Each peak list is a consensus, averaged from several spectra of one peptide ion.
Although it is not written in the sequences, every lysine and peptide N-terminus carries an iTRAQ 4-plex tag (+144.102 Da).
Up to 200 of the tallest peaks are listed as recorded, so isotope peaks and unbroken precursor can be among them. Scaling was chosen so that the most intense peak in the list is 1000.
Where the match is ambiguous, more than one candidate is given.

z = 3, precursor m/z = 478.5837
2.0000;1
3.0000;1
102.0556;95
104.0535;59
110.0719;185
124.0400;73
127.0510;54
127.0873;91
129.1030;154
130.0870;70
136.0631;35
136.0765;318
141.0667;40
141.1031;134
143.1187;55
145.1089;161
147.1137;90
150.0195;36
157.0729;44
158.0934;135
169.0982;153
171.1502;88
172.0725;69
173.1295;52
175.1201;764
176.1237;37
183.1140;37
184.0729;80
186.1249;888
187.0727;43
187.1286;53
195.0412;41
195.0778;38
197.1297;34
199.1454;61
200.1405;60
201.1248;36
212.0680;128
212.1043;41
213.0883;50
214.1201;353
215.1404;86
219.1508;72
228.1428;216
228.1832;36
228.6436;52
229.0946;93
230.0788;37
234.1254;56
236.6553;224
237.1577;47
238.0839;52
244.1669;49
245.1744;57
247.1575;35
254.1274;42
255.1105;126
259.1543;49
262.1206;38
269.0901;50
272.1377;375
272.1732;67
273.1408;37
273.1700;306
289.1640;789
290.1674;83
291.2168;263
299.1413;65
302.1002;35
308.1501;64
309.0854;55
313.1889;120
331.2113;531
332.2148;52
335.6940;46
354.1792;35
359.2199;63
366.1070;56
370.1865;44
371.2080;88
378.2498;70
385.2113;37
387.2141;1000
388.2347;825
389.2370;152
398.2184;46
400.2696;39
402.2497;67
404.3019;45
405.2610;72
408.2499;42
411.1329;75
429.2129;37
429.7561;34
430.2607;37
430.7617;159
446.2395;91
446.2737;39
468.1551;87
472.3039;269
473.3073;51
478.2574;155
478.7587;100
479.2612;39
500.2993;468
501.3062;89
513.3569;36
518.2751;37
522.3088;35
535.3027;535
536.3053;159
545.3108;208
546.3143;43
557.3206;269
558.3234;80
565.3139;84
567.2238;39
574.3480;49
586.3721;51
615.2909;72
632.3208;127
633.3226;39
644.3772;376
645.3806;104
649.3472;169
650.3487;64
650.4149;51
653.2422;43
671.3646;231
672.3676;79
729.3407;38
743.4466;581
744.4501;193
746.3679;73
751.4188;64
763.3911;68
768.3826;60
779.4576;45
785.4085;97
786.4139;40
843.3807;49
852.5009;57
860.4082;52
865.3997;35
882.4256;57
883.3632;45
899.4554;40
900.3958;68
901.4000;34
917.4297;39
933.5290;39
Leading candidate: QNIGNNNFVNR
Posterior probability: 0.99
Mods: only the fixed ones
Calculated mass: 1432.7293 Da
Order not fixed by the main ion series: none
Marked peaks:
175.12  y1
289.16  y2
388.23  y3
535.30  y4
649.35  y5
763.39  y6
273.17  b1
387.21  b2
500.30  b3
557.32  b4
671.36  b5
785.41  b6
899.46  b7
158.09  y1-NH3
272.14  y2-NH3
371.21  y3-NH3
518.28  y4-NH3
632.32  y5-NH3
746.37  y6-NH3
860.41  y7-NH3
917.43  y8-NH3
370.19  b2-NH3
768.38  b6-NH3
882.43  b7-NH3
245.17  a1
359.22  a2
472.30  a3
172.07  internal GN
186.12  internal VN-CO
214.12  internal VN
229.09  internal NN
234.13  internal NF-CO
262.12  internal NF
145.11  whole tag
176.12  y1 13C
187.13  internal VN-CO 13C
273.14  y2-NH3 13C
290.17  y2 13C
389.24  y3 13C
473.31  a3 13C
501.31  b3 13C
536.31  y4 13C
558.32  b4 13C
633.32  y5-NH3 13C
650.35  y5 13C
672.37  b5 13C
786.41  b6 13C

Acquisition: The sample is from Plasmodium falciparum. Acquired with HCD fragmentation.